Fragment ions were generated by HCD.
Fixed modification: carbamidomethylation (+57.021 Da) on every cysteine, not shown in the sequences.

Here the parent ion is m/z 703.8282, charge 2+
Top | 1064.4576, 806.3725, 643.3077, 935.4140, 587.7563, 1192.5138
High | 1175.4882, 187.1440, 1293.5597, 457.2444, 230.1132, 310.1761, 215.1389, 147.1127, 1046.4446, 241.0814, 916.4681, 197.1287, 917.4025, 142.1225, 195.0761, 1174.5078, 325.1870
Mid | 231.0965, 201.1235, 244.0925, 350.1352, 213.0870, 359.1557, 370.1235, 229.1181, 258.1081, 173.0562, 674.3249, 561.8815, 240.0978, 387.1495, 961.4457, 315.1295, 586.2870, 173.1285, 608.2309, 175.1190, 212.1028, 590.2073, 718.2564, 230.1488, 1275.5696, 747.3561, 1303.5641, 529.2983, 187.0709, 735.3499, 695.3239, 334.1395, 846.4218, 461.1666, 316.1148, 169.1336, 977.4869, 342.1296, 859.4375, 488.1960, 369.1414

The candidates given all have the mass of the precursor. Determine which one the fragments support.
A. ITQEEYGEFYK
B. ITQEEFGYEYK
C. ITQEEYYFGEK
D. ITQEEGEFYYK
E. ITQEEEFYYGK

The answer is A. For the b and y ions, the match counts are 11 for A, 8 for B, 8 for C, 8 for D and 7 for E.

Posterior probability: 99%
Fragment assignments:
| m/z | ion |
|---|---|
| 147.1127 | y1 |
| 187.0709 | int. GE |
| 187.1440 | a2 |
| 197.1287 | b2-H2O |
| 212.1028 | int. TQ-H2O |
| 215.1389 | b2 |
| 230.1132 | int. TQ |
| 240.0978 | int. QE-H2O |
| 258.1081 | int. QE |
| 310.1761 | y2 |
| 325.1870 | b3-H2O |
| 334.1395 | int. GEF |
| 350.1352 | int. EYG |
| 359.1557 | int. TQE |
| 369.1414 | int. QEE-H2O |
| 387.1495 | int. QEE |
| 457.2444 | y3 |
| 488.1960 | int. TQEE |
| 586.2870 | y4 |
| 587.7563 | y9-H2O++ |
| 643.3077 | y5 |
| 806.3725 | y6 |
| 917.4025 | y7-H2O |
| 935.4140 | y7 |
| 1046.4446 | y8-H2O |
| 1064.4576 | y8 |
| 1174.5078 | y9-H2O |
| 1175.4882 | y9-NH3 |
| 1192.5138 | y9 |
| 1293.5597 | y10 |